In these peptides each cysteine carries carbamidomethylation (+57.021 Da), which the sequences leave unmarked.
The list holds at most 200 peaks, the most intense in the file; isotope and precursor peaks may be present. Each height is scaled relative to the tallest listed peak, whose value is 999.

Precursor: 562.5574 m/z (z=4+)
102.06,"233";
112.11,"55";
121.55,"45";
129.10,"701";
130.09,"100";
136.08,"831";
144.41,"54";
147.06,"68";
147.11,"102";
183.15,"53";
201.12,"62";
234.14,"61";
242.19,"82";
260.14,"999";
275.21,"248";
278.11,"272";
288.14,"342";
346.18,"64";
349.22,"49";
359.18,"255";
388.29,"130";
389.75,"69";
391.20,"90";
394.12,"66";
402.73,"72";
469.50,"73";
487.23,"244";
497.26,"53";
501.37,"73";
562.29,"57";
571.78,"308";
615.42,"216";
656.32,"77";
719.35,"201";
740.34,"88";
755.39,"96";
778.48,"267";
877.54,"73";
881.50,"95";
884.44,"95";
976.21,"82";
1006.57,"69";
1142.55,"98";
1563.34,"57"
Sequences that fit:
1. [+43.0058]-MLAQPLKDSDVEVYNIIKK: 85%
Chemical formula: C100H167N25O31S
Matched intensity: 79%
Backbone bonds with an ion: 12 of 18
Taxon: Homo sapiens
Precursor neutral mass: 2246.200 Da
Stretches of unproven order: M1-L2, P5-D10
Assigned peaks: 147.11 y1 +K | 275.21 y2 +K | 388.29 y3 +I | 501.37 y4 +I | 615.42 y5 +N | 778.48 y6 +Y | 389.75 y6²⁺ | 877.54 y7 +V | 1006.57 y8 +E | 288.14 b2 +[+43.0058]-ML | 359.18 b3 +A | 487.23 b4 +Q | 1142.55 b10 | 571.78 b10²⁺ | 129.10 y1-H2O | 130.09 y1-NH3 | 147.06 a1 | 260.14 a2 | 278.11 int. YN | 391.20 int. YNI | 656.32 int. PLKDSD | 102.06 E immonium | 136.08 Y immonium

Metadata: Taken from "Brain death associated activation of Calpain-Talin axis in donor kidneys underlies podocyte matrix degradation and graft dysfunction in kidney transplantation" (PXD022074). Derived from Homo sapiens. Sample details: run type: fraction series; material: kidney cortex biopsy, pooled; fraction: gel slice 13. For digestion, trypsin was used. Instrument for these spectra: Q Exactive HF.